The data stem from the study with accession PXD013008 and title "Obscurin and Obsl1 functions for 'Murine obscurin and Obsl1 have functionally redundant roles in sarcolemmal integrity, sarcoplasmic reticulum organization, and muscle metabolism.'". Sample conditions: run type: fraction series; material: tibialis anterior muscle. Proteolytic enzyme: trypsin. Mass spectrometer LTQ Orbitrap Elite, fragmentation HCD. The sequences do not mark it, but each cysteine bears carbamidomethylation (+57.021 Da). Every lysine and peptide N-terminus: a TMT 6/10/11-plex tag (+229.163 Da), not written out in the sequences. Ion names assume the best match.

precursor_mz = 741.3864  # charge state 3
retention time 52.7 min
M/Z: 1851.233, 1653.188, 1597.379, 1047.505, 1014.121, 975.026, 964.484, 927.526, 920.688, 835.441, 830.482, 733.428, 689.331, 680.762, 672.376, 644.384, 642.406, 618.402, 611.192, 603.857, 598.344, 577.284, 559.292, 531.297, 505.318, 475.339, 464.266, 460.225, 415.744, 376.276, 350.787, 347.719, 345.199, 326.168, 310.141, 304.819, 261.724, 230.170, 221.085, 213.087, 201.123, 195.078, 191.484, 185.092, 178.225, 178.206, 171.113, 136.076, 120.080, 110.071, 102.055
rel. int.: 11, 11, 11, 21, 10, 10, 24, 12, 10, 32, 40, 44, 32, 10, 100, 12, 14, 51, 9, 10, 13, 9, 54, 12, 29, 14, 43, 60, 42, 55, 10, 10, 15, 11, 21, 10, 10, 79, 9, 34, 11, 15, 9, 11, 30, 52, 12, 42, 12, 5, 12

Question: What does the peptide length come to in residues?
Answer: The peptide is 15 residues long.

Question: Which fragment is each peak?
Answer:
ion	m/z
y1 +K	376.276
y2 +E	505.318
y3 +L	618.402
y4 +D	733.428
y5 +P	830.482
y5 2+	415.744
y6 +P	927.526
y6 2+	464.266
b1 +D	345.199
b2 +D	460.225
b3 +V	559.292
b4 +L	672.376
b5 +Y	835.441
b6 +E	964.484
a3	531.297
a4	644.384
internal PD-CO	185.092
internal PD	213.087
internal PPD	310.141
internal PDL	326.168
imm(E)	102.055
imm(Y)	136.076
tag ion	230.170

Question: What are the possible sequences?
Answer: {"DDVLYETETPPDLEK": "99%"}

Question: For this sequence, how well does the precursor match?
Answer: Calculated m/z: 741.3875; error: -1.5 ppm.